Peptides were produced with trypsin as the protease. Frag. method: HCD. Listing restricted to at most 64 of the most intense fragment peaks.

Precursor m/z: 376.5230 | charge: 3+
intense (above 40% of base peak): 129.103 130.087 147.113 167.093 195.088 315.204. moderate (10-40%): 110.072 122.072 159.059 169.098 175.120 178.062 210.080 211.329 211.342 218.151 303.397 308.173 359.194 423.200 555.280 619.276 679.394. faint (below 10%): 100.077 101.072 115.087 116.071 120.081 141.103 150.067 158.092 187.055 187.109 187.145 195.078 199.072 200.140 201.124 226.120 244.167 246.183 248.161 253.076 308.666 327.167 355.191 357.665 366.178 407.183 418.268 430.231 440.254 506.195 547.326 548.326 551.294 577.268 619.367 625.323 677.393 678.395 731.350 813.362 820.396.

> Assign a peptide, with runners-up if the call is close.
GHLDKM[+15.9949]DPAK (secure)

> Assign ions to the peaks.
b_2 (195.09) | y_1-H2O (129.10) | y_3 (315.20) | y_1 (147.11) | y_1-NH3 (130.09) | a_2 (167.09) | y_2 (218.15) | imm H (110.07) | b_4 (423.20) | b_3 (308.17) | int. PA (169.10) | b_7(2+) (407.18) | int. PA-CO (141.10) | y_4 (430.23) | int. HLD (366.18) | y_7 (820.40) | y_2-H2O (200.14) | b_5 (551.29) | y_2-NH3 (201.12) | y_5 (577.27) | int. DKM[+15.9949]D (506.20) | b_7 (813.36) | parent-CH4SO(3+) (355.19)

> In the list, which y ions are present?
y1, y2, y3, y4, y5 and y7.

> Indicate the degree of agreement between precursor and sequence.
From the calculated m/z, 376.5220, an error of +2.7 ppm follows.